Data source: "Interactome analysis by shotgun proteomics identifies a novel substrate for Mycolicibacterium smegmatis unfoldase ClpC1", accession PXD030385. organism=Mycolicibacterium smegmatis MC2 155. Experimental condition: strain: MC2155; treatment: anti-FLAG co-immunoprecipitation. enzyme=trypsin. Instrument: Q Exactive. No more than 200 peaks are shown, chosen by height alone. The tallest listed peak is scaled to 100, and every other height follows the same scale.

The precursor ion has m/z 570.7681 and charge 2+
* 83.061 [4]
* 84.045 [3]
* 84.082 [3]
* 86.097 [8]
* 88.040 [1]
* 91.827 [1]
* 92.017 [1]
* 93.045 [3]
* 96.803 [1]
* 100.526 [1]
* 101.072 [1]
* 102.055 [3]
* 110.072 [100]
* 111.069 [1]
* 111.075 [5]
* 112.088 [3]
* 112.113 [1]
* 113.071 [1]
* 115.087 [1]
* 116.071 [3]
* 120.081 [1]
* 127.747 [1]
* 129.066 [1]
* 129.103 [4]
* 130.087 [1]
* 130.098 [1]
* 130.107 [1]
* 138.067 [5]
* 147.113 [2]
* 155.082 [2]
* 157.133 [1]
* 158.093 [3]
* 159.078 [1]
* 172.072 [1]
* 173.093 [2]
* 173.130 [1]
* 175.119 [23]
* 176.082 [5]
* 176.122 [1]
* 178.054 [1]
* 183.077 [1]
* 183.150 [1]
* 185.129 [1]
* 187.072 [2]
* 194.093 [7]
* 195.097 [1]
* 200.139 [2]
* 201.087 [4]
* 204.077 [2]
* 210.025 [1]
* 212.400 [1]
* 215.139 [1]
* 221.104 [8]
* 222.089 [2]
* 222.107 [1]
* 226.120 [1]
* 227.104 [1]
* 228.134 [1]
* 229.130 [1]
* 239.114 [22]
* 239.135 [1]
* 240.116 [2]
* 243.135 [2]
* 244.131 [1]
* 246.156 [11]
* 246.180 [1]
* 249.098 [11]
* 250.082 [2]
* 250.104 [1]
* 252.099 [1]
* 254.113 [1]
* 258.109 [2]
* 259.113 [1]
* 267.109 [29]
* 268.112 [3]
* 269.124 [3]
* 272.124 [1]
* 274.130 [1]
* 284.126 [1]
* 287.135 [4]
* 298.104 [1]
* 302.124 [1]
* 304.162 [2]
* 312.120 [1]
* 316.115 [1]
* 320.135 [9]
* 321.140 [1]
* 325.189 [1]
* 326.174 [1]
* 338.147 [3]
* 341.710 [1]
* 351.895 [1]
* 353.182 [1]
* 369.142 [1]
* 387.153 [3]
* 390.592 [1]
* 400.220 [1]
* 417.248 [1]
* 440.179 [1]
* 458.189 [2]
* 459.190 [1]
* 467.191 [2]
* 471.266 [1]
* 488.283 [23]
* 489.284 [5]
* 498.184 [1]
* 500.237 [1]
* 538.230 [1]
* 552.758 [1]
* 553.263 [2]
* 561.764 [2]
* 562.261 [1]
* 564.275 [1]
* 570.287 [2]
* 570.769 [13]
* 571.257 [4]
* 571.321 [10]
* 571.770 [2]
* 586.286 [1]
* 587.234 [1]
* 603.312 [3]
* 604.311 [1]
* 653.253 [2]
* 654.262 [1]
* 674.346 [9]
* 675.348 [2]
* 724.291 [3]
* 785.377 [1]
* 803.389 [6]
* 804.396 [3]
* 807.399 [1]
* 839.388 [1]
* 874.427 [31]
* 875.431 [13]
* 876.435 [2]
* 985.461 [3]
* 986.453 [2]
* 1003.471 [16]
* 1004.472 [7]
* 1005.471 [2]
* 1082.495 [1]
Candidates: {"HEAEADAIER": "99%"}
PTMs: none; Calculated monoisotopic mass: 1139.5207 Da; Bonds covered: 9 of 9; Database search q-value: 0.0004; Source protein: DNA-directed RNA polymerase subunit beta' (rpoC, A0QS66); Protein positions: 748-757; Measured neutral mass: 1139.522 Da; Residues whose order the peaks leave open: none
Fragment annotation: immonium E-H2O at 84.045, immonium L/I at 86.097, immonium D at 88.040, immonium E at 102.055, immonium H at 110.072, immonium H isotope at 111.075, immonium R-NH3 at 112.088, int AI-CO at 157.133, y1-NH3 at 158.093, int AD-CO at 159.078, int EA-CO at 173.093, y1 at 175.119, y1 isotope at 176.122, int EA-H2O at 183.077, int AI at 185.129, int AD at 187.072, int EA at 201.087, int IE-CO at 215.139, a2 at 239.114, a2 isotope at 240.116, int IE at 243.135, b2-H2O at 249.098, b2-H2O isotope at 250.104, int AEA-H2O at 254.113, int ADA at 258.109, int ADA isotope at 259.113, b2 at 267.109, b2 isotope at 268.112, int AEA at 272.124, y2-NH3 at 287.135, int EAD-H2O at 298.104, y2 at 304.162, int EAD at 316.115, b3-H2O at 320.135, b3-H2O isotope at 321.140, b3 at 338.147, int AEAD at 387.153, y3-NH3 at 400.220, y3 at 417.248, b4 at 467.191, y4 at 488.283, y4 isotope at 489.284, b5 at 538.230, p-H2O(2+) at 561.764, p-H2O(2+) isotope at 562.261, p(2+) at 570.769, y5-NH3 at 586.286, y5 at 603.312, y5 isotope at 604.311, b6 at 653.253, b6 isotope at 654.262, y6 at 674.346, y6 isotope at 675.348, b7 at 724.291, y7-H2O at 785.377, y7 at 803.389, y7 isotope at 804.396, y8 at 874.427, y8 isotope at 875.431, y8 2nd isotope at 876.435, y9-H2O at 985.461, y9 at 1003.471, y9 isotope at 1004.472, y9 2nd isotope at 1005.471